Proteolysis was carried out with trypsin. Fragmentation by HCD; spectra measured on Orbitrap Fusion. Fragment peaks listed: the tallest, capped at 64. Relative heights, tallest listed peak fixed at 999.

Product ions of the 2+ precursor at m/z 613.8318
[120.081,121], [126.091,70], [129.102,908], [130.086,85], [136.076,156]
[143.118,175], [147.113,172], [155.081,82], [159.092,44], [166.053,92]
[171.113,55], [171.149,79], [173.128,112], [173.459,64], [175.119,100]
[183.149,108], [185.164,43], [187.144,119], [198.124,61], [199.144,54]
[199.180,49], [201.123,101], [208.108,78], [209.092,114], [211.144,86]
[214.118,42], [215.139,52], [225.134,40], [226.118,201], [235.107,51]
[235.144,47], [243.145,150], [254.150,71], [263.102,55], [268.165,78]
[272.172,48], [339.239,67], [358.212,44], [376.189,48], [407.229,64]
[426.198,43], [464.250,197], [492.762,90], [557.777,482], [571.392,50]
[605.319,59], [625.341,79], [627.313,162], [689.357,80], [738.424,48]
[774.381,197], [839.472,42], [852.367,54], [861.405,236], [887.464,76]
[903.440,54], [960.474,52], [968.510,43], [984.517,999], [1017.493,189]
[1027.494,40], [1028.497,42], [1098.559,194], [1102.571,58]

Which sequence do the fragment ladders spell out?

The precursor m/z of 613.8318 at charge 2+ translates to a neutral mass of 1225.649 Da.

Series: y; read from: C-terminus; start: water plus a proton (19.018):
y1 147.113: +128.095 = K
y3 407.229: +260.116 = a gap that could be L/I + M(+15.99), or P + Y
y4 464.250: +57.021 = G
y5 627.313: +163.063 = Y
y6 774.381: +147.068 = F
y7 887.464: +113.083 = L/I
y8 984.517: +97.053 = P
y9 1098.559: +114.042 = N
Gap between the last y ion and the whole peptide (MH+): 128.10 = K

That gives KNPLFYG[gap 260.116]K; these steps do not settle the rest. Any L could be I.

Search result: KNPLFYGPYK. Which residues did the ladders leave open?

The gap of 260.116 is PY, calculated 260.116.
The peptide's calculated mass is 1225.650 Da.

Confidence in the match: 99%
Fragment annotation: 120.081: immonium F, 129.102: y1-H2O, 130.086: y1-NH3, 136.076: immonium Y, 147.113: y1, 225.134: b2-H2O, 226.118: b2-NH3, 243.145: b2, 358.212: internal PLF, 407.229: y3, 464.250: y4, 492.762: y8++, 605.319: parent-NH3++, 627.313: y5, 774.381: y6, 887.464: y7, 984.517: y8, 1098.559: y9